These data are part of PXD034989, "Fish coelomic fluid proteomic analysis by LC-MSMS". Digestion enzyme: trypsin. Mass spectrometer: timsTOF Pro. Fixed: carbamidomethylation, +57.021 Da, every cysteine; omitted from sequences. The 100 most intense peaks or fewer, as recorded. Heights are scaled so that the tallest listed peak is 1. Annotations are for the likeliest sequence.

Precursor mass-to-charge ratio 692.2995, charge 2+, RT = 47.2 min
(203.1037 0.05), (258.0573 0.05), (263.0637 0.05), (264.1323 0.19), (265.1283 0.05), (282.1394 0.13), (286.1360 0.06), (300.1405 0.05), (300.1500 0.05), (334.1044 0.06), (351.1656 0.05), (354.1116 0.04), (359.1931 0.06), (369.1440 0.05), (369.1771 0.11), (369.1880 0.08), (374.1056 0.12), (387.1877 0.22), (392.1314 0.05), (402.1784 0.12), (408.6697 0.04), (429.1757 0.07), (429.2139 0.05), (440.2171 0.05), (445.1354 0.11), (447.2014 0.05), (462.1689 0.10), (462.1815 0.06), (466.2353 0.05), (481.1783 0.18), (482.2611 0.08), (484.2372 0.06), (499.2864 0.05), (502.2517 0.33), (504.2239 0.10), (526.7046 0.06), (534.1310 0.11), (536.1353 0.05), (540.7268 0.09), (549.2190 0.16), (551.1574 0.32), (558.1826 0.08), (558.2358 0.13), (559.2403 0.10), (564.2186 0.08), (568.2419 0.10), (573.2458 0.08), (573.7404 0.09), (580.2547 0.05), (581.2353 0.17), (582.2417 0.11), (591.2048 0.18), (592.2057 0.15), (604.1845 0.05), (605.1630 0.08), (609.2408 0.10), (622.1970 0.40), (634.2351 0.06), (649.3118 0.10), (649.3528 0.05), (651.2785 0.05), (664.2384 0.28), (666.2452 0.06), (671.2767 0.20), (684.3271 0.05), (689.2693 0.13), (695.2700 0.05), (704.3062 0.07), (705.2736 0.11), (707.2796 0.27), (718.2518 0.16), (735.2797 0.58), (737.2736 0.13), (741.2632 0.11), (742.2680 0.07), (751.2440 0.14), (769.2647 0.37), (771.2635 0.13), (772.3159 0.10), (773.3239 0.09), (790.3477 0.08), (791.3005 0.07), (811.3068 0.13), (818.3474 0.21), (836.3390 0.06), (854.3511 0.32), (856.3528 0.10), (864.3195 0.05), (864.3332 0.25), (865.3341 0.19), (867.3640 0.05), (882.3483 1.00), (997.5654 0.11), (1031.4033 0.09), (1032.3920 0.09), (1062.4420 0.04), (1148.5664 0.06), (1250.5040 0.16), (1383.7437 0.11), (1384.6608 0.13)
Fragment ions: 203.1037 y2, 502.2517 y5, 649.3118 y6, 402.1784 b3, 549.2190 b4, 664.2384 b5, 735.2797 b6, 882.3483 b7, 286.1360 y3-H2O, 387.1877 y4-H2O, 484.2372 y5-H2O, 671.2767 b6-CH4SO, 718.2518 b6-NH3, 818.3474 b7-CH4SO, 864.3332 b7-H2O, 1062.4420 b9-H2O, 1250.5040 b11-H2O, 854.3511 a7, 334.1044 M(+15.99)DA internal, 462.1689 QM(+15.99)DA internal, 481.1783 M(+15.99)DAF internal, 551.1574 CQM(+15.99)D internal, 865.3341 b7-H2O isotope
What it could be:
#1 ICQM(+15.99)DAFPTTSP (confident, 99%)
PTMs: oxidation on M4 | Elemental formula: C58H90N14O21S2 | Theoretical neutral mass: 1382.5846 Da | Mass error: -0.1 ppm | Intensity explained: 42% | Backbone bonds with an ion: 6 of 11 | From protein: C-type lectin domain-containing protein (GSONMT00023806001, A0A060ZZN3) | Residues: 111-122 | Order taken from the database: I1-Q3, P8-T10, S11-P12